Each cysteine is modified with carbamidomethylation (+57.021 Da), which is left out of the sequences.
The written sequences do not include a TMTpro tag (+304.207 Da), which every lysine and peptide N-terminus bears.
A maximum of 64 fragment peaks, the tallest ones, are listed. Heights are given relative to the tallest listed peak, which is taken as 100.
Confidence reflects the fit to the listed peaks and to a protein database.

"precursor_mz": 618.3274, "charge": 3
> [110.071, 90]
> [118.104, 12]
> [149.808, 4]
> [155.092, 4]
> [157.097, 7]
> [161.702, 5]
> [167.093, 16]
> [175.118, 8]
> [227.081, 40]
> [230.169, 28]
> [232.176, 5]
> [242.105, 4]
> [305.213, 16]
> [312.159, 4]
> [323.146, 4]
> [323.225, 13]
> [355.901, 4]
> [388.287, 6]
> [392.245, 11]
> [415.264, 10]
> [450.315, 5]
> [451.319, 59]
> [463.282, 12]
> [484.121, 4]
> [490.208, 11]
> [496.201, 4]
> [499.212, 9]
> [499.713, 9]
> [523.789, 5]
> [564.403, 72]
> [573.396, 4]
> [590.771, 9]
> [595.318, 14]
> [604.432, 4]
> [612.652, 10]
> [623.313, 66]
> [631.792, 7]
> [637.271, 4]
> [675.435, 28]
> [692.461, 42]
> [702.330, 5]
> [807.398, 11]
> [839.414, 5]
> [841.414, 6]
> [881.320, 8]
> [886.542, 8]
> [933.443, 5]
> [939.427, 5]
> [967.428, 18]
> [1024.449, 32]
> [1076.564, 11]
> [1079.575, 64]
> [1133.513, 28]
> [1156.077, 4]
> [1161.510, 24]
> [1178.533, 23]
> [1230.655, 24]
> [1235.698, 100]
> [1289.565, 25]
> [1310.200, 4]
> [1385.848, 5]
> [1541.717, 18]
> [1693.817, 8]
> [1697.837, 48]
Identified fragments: {"y1 +K": 451.319, "y2 +I": 564.403, "y3 +Q": 692.461, "y4(2+) +H": 415.264, "y5 +G": 886.542, "y6(2+) +C": 523.789, "y8 +PS": 1230.655, "b1 +S": 392.245, "b2 +A": 463.282, "b3 +C": 623.313, "b5 +PS": 807.398, "b6 +C": 967.428, "b7 +G": 1024.449, "b8 +H": 1161.510, "b9 +Q": 1289.565, "y3-NH3": 675.435, "a3": 595.318, "a6": 939.427, "a8": 1133.513, "parent-NH3(3+)": 612.652, "internal GHQ": 323.146, "immonium H": 110.071, "tag ion": 305.213}
Sequence: SACPSCGHQIK (0.99)
Formula: C65[13C]14H131N19[15N]4O23S2 | Theoretical neutral mass: 1851.9581 Da | Share of listed intensity explained: 53% | Backbone bonds with an ion: 9 of 10 | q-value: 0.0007 | Neutral mass: 1851.960 Da | Order not shown by the fragments: P4-S5

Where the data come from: Proteins were digested with trypsin. Run on Orbitrap Exploris 480. Note that fragments of known charge are reported as if singly charged.